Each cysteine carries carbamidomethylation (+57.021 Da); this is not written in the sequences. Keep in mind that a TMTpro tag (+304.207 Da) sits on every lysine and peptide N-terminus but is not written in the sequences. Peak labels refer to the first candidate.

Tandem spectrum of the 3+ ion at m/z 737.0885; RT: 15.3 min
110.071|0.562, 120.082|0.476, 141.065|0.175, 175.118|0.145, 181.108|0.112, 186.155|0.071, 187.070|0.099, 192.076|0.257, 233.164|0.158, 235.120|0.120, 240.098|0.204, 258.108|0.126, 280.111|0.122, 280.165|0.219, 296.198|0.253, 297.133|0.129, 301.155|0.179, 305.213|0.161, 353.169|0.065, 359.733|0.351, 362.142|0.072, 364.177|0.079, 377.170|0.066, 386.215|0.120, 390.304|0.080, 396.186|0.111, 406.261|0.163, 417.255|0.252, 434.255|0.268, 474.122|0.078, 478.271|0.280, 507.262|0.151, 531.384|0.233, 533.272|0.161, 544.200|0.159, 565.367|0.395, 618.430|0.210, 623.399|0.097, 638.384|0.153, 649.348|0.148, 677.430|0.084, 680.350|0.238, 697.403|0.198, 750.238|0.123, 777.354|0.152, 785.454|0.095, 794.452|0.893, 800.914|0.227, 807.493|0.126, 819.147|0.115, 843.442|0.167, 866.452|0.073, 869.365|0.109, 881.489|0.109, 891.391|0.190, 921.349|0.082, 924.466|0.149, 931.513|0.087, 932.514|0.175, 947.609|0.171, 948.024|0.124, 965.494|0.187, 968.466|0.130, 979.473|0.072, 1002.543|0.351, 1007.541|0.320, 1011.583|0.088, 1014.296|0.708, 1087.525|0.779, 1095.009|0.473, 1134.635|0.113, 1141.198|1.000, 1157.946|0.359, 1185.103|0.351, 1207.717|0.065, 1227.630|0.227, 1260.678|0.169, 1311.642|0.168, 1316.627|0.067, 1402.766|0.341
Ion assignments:
175.118	y(1)+ +R
697.403	y(5)+
794.452	y(6)+ +P
931.513	y(7)+ +H
1002.543	y(8)+ +A
1402.766	y(12)+
565.367	b(2)+ +IF
807.493	b(4)+ +EI
1011.583	b(6)+ +FG
1207.717	b(8)+ +PV
390.304	a(1)+
507.262	int. PFYV
649.348	int. PVAHPF
110.071	H immonium
120.082	F immonium
305.213	intact tag
Rank 1: IFEIFGPVAHPFYVLR
Probability correct: 99%
Elemental formula: C104[13C]7H162N22[15N]2O23
Calculated monoisotopic mass: 2208.2420 Da
Precursor mass error: +0.7 ppm
Backbone bonds with an ion: 8 of 15
Protein's organism: Homo sapiens
Order not shown by the fragments: I1-F2, E3-I4, F5-G6, P7-V8, F12-L15

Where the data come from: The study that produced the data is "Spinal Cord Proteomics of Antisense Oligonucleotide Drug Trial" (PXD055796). The sample originates from Homo sapiens. Sample details: run type: fraction series; material: spinal cord tissue; extract: high-pH reversed-phase peptide fraction; fraction: 60. The digesting enzyme was trypsin. Note that the data were acquired on Orbitrap Astral with HCD fragmentation.